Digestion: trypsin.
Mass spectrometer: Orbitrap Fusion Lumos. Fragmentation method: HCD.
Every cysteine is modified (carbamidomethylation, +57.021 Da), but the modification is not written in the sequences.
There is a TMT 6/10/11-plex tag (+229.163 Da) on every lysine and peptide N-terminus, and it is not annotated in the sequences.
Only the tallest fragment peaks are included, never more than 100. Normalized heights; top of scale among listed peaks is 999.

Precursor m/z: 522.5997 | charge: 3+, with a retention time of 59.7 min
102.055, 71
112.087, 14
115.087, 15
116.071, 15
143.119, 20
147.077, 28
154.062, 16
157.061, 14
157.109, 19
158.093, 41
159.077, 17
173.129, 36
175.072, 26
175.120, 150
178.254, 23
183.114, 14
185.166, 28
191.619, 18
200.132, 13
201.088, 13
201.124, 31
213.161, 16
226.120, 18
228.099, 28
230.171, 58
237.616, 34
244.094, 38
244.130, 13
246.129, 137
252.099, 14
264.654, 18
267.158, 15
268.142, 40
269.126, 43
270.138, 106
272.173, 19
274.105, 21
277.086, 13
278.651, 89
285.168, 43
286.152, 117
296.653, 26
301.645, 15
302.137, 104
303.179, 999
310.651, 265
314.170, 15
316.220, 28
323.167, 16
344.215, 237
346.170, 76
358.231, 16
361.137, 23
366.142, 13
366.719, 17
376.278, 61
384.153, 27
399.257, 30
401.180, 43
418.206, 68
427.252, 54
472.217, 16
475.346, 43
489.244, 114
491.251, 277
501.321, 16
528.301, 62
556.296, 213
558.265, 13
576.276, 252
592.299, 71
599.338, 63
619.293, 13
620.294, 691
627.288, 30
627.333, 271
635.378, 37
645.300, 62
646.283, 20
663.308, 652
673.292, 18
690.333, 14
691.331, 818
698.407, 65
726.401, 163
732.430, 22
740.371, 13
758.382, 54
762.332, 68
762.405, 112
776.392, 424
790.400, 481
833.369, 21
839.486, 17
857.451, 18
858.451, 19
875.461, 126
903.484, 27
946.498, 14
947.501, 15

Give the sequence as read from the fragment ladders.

The uncharged mass of the precursor at m/z 522.5997 (3+) is 1564.777 Da.

y-ion series, C-terminus onward, starting at 19.018 (water plus a proton):
y1 175.120: +156.102 = R
y2 303.179: +128.059 = Q
y3 418.206: +115.027 = D
y4 489.244: +71.038 = A
y5 576.276: +87.032 = S
y6 663.308: +87.032 = S
y7 776.392: +113.084 = L/I
y8 875.461: +99.069 = V
y9 946.498: +71.037 = A
Mass difference, last y ion to MH+: 619.29 = unidentified residues

Take a proton (1.007) as the start and read the b series from the N-terminus:
b1 344.215: +343.208 = N with the terminal +229.16
b2 491.251: +147.036 = M(+15.99)
b3 620.294: +129.043 = E
b4 691.331: +71.037 = A
b5 790.400: +99.069 = V
b6 903.484: +113.084 = L/I

The peptide comes out as NM(ox)EAVLSSADQR, calculated mass 1564.772 Da. The masses do not tell L from I, so that choice is not read from the ladders.

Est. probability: 0.99
Assigned peaks: 102.055 E immonium; 112.087 R-NH3 immonium; 147.077 int(SS-CO); 157.061 int(SS-H2O); 157.109 y(1)-H2O; 158.093 y(1)-NH3; 159.077 int(SA); 173.129 int(LS-CO); 175.072 int(SS); 175.120 y(1); 183.114 int(LS-H2O); 185.166 int(VL-CO); 201.088 int(EA); 201.124 int(LS); 213.161 int(VL); 230.171 intact tag; 244.094 int(DQ); 274.105 int(SAD); 277.086 int(M(ox)E); 285.168 y(2)-H2O; 286.152 y(2)-NH3; 303.179 y(2); 316.220 a(1); 344.215 b(1); 361.137 int(SSAD); 401.180 y(3)-NH3; 418.206 y(3); 427.252 b(2)-CH4SO; 472.217 y(4)-NH3; 489.244 y(4); 491.251 b(2); 556.296 b(3)-CH4SO; 558.265 y(5)-H2O; 576.276 y(5); 592.299 a(3); 620.294 b(3); 627.333 b(4)-CH4SO; 645.300 y(6)-H2O; 646.283 y(6)-NH3; 663.308 y(6); 691.331 b(4); 726.401 b(5)-CH4SO; 758.382 y(7)-H2O; 762.405 a(5); 776.392 y(7); 790.400 b(5); 839.486 b(6)-CH4SO; 857.451 y(8)-H2O; 858.451 y(8)-H2O M+1; 875.461 y(8); 903.484 b(6); 946.498 y(9); 947.501 y(9) M+1